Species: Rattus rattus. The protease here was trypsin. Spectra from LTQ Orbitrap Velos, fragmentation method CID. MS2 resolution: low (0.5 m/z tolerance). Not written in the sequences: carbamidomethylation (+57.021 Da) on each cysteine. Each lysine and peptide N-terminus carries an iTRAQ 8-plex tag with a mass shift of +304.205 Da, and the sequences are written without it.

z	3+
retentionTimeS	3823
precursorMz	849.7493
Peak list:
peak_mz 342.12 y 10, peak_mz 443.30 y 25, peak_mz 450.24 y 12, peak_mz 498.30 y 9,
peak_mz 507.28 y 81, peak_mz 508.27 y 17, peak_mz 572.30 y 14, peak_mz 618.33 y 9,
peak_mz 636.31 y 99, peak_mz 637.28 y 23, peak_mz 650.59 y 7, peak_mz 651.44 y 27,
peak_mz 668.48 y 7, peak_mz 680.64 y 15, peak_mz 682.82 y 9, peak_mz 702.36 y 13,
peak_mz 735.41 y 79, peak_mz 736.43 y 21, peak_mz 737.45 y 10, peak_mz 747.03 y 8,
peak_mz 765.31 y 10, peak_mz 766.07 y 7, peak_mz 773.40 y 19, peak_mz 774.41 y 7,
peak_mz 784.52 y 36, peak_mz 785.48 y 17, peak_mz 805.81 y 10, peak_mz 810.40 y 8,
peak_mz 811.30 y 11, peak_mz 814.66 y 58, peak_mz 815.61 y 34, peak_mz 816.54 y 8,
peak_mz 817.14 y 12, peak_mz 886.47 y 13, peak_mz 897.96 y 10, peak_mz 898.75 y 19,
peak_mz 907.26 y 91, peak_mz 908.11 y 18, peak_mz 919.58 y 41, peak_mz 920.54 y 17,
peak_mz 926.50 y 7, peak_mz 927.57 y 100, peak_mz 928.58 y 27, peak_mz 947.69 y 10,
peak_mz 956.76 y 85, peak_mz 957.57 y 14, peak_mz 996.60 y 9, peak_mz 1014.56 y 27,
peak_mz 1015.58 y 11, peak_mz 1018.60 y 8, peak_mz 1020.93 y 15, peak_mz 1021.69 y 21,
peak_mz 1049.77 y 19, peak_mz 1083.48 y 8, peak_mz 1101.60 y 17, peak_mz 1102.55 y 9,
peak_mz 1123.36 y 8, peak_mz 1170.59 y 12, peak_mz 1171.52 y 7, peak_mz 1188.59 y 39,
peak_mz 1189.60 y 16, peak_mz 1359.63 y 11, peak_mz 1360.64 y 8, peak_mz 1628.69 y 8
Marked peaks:
ion	m/z
b5	927.57
y5	636.31
b14++	907.26
b15++	956.76
y4	507.28
y6	735.41
y8	919.58
b8	1188.59
b3	651.44
b5 isotope	928.58
b6	1014.56
y5 isotope	637.28
y6 isotope	736.43
b17++	1049.77
b7	1101.60
y8 isotope	920.54
y4 isotope	508.27
b8 isotope	1189.60
b16++	1020.93
y12++	680.64
y3	450.24
b8-H2O	1170.59
y15++	811.30
b6 isotope	1015.58
y12	1359.63
b15-H2O++	947.69
b11++	765.31
b14-H2O++	897.96
b7 isotope	1102.55
b6-H2O	996.60
y5-H2O	618.33
y12 isotope	1360.64
b12	1628.69
b7-H2O	1083.48
b18++	1123.36
y9	1018.60
b8-H2O isotope	1171.52
Candidate peptides: {"SCVYISSSPDEVALVEGM[Oxidation]QR": "secure"}
Elemental formula: C100[13C]7H175N28[15N]O38S2
Monoisotopic mass: 2546.2299 Da
Precursor mass error: -1.5 ppm
Matched intensity: 71%
Bonds covered: 12 of 19
Order not shown by the fragments: S1-V3, Y4-I5, P9-E11, A13-L14, Q19-R20